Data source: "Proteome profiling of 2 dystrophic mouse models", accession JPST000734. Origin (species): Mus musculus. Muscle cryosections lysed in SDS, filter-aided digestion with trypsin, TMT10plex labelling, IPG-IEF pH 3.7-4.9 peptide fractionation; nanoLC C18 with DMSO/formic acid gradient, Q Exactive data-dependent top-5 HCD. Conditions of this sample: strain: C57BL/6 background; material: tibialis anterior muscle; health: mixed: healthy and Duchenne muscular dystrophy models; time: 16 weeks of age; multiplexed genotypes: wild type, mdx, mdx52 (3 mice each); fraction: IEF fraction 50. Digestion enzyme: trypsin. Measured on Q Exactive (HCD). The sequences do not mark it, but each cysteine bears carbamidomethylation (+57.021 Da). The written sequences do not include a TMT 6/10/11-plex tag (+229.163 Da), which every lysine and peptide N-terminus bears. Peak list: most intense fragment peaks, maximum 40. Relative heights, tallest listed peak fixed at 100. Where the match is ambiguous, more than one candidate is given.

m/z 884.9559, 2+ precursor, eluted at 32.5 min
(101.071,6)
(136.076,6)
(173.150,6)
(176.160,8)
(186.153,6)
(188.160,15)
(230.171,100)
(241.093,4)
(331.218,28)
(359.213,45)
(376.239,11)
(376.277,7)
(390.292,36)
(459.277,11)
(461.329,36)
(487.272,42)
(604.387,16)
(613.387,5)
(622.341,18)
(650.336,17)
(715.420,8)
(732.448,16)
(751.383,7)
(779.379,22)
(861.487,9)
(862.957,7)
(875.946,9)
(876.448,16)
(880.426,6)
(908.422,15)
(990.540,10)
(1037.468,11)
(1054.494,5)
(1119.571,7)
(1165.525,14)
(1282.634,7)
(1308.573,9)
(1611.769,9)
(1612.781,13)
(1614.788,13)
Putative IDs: {"EQYEEEQEVK": "99%"}
PTMs: only the fixed ones
Intensity explained: 71%
Taxon: Mus musculus
Precursor neutral mass: 1767.897 Da
Residues the ladder does not order: E8-V9
Ion assignments:
- 230.171: intact tag
- 359.213: b1
- 487.272: b2
- 331.218: a1
- 779.379: b4
- 622.341: a3
- 650.336: b3
- 876.448: precursor-NH3^2
- 604.387: y3
- 732.448: y4
- 908.422: b5
- 1165.525: b7
- 459.277: a2
- 1037.468: b6
- 990.540: y6
- 861.487: y5
- 875.946: precursor-H2O^2
- 715.420: y4-NH3
- 751.383: a4
- 376.277: y1
- 1282.634: y8
- 1119.571: y7
- 101.071: immonium Q
- 136.076: immonium Y
- 880.426: a5